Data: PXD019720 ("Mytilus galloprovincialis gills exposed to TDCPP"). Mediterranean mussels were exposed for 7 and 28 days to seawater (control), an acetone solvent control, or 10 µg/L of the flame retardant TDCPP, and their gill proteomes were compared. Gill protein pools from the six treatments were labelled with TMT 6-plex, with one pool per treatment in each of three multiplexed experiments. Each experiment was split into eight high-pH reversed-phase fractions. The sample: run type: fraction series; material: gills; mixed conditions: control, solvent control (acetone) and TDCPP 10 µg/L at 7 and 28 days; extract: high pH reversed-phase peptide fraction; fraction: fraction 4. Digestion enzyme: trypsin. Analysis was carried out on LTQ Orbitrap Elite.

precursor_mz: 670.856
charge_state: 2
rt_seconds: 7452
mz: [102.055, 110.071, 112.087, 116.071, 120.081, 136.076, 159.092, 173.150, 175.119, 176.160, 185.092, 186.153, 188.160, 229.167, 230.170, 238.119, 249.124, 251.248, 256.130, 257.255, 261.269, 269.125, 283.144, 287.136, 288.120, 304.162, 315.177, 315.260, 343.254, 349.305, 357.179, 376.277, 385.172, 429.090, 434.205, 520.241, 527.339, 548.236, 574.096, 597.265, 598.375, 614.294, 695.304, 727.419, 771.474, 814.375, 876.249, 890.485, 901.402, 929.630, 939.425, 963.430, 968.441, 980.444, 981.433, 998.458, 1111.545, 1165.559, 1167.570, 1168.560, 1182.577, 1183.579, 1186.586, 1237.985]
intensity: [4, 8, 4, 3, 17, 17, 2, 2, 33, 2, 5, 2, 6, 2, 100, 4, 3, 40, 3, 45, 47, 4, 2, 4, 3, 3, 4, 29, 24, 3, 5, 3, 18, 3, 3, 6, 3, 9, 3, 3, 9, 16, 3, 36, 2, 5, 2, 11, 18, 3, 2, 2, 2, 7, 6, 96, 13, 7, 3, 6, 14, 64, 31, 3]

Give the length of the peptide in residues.
The peptide is 9 residues long.

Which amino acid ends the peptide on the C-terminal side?
That is arginine (R).

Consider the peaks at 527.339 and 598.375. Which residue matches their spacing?
Gap: 71.036 | Match: alanine (A) | Residue mass: 71.037

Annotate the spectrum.
175.119 → y1 +R
304.162 → y2 +E
614.294 → y4 +YF
814.375 → y6 +AE
901.402 → y7 +S
998.458 → y8 +P
343.254 → b1 +(tmt)-L
527.339 → b3 +PS
598.375 → b4 +A
727.419 → b5 +E
890.485 → b6 +Y
287.136 → y2-NH3
434.205 → y3-NH3
597.265 → y4-NH3
980.444 → y8-H2O
981.433 → y8-NH3
315.260 → a1
185.092 → internal-PS
238.119 → internal-PSA-H2O
256.130 → internal-PSA
288.120 → internal-SAE
385.172 → internal-PSAE
548.236 → internal-PSAEY
695.304 → internal-PSAEYF
102.055 → E immonium
112.087 → R-NH3 immonium
120.081 → F immonium
136.076 → Y immonium
230.170 → intact tag

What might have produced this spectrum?
(tmt)-LPSAEYFER (prob. 0.99)

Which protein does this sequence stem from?
Transporter (MGAL_10B035031, A0A8B6HP71), residues 314 to 322 (other genes whose proteins hold it: 1).